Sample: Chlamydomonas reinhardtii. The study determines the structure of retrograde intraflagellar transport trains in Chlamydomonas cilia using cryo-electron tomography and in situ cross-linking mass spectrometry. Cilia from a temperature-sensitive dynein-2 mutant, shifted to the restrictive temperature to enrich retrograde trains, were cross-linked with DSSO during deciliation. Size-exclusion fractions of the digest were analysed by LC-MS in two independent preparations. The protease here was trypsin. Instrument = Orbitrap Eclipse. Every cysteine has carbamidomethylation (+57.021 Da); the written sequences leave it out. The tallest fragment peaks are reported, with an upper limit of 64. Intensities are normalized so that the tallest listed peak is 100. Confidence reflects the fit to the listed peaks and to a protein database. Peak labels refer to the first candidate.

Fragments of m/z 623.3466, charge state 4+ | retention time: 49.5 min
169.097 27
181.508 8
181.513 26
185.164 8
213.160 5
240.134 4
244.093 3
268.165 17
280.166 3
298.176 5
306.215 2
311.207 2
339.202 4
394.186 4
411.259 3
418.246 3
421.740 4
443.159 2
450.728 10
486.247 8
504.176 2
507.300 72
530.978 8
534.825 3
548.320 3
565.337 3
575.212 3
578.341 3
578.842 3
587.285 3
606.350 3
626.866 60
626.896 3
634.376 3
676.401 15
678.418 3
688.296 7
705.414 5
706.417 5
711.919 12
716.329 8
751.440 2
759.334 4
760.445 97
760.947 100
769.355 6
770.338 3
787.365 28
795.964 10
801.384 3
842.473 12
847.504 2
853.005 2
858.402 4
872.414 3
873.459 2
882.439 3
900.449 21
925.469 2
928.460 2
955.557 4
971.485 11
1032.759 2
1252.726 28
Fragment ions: 760.947 is y15(2+) 13C, 760.445 is y15(2+), 507.300 is y15(3+), 626.866 is y12(2+), 787.365 is b7, 1252.726 is y12, 169.097 is internal AP, 900.449 is b8, 268.165 is internal PAV, 676.401 is y13(2+), 711.919 is y14(2+), 842.473 is y8, 971.485 is b9, 795.964 is y16(2+), 185.164 is a2, 716.329 is b6, 530.978 is y16(3+), 769.355 is b7-H2O, 213.160 is b2, 298.176 is internal PSL, 705.414 is y7, 240.134 is internal APA, 339.202 is internal APAV, 955.557 is y9, 421.740 is y8(2+), 244.093 is internal DQ, 882.439 is b8-H2O, 578.842 is y11(2+) 13C, 548.320 is internal PSLLH, 411.259 is internal PSLL, 587.285 is b5, 578.341 is y11(2+), 418.246 is y12(3+), 770.338 is b7-NH3, 280.166 is internal PSL-H2O, 534.825 is y10(2+), 634.376 is y6, 565.337 is internal PAVPSL, 504.176 is internal DQME, 751.440 is y15-H2O(2+)
Potential peptides:
- LVDQMEALAPAVPSLLHASSLTVK (confident)
Modified residues: none; Formula: C111H188N28O34S; Theoretical neutral mass: 2489.3563 Da; Precursor mass error: +0.4 ppm; Matched intensity: 84%; Bonds covered: 15 of 23; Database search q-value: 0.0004; Protein: UTP--glucose-1-phosphate uridylyltransferase (CHLRE_04g229700v5, A8ITF3); Location: 405-428; Organism: Chlamydomonas reinhardtii; Observed mass: 2489.357 Da